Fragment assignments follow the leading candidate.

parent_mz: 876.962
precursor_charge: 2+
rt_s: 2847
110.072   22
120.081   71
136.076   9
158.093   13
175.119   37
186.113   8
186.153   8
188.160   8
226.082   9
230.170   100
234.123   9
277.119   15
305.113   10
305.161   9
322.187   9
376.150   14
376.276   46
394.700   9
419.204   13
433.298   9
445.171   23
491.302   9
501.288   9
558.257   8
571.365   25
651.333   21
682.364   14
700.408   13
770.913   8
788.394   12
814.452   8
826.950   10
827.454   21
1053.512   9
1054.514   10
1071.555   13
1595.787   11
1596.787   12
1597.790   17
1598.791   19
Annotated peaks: 175.119 -> y1; 322.187 -> y2; 682.364 -> y5; 1053.512 -> y8; 571.365 -> b2; 700.408 -> b3; 814.452 -> b4; 1071.555 -> b6; 158.093 -> y1-NH3; 305.161 -> y2-NH3; 419.204 -> y3-NH3; 120.081 -> imm(F); 230.170 -> intact tag; 1054.514 -> y8 iso1
Leading candidate: [+229.1629]-LK[+100.0160]ENQEFVNFR - 0.90
Mods: a TMT 6/10/11-plex tag on the N-terminus and succinylation on K2 | Elemental formula: C76[13C]4H122N19[15N]O24 | Calculated mass: 1751.9045 Da | Cleavages seen: 6 of 10 | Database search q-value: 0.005 | Protein match: Protein NipSnap homolog 2 (Nipsnap2, O55126) | Position in protein: 139-149 | Protein's organism: Mus musculus | Observed mass: 1751.909 Da

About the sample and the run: Material from Mus musculus was analysed. Sample details: strain: C57BL/6 background; material: tibialis anterior muscle; health: mixed: healthy and Duchenne muscular dystrophy models; time: 80 weeks of age; multiplexed genotypes: wild type, mdx, mdx52 (3 mice each); fraction: IEF fraction 33. Digestion enzyme: trypsin. Fragmentation by HCD; spectra measured on Q Exactive.